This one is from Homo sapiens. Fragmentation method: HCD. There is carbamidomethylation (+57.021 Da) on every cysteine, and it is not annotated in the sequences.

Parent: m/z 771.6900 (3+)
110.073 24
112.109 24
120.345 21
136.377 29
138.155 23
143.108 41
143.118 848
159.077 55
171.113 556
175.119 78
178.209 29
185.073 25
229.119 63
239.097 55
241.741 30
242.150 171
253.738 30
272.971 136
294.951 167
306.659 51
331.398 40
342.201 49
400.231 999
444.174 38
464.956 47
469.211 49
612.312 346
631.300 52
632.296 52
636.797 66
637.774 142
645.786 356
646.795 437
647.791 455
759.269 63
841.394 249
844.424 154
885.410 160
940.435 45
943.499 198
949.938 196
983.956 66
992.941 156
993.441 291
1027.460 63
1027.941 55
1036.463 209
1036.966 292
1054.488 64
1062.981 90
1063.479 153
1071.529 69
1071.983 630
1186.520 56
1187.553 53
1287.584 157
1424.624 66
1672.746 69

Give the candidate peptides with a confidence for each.
AVASSTDGSIHTDSVDGTPDPQR
Match confidence: confident

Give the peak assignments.
110.073	imm. H
143.118	a2
159.077	internal-AS
171.113	b2
175.119	y1
242.150	b3
306.659	y5 2+
400.231	y3
612.312	y5
632.296	b7
841.394	y16 2+
885.410	y8
940.435	y18-H2O 2+
992.941	y19 2+
993.441	y19 2+ isotope
1027.460	y20-H2O 2+
1036.463	y20 2+
1036.966	y20 2+ isotope
1054.488	y10-NH3
1062.981	y21-H2O 2+
1063.479	y21-NH3 2+
1071.983	y21 2+
1287.584	y12

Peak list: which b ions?
b2, b3 and b7.

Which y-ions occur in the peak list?
y1, y3, y5, y8, y12, y16, y19, y20 and y21.

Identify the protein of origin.
Transmembrane and coiled-coil domains protein 1 (TMCC1, O94876), residues 207 to 229.

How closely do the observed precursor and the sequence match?
Calculated m/z: 771.6912; error: -1.5 ppm.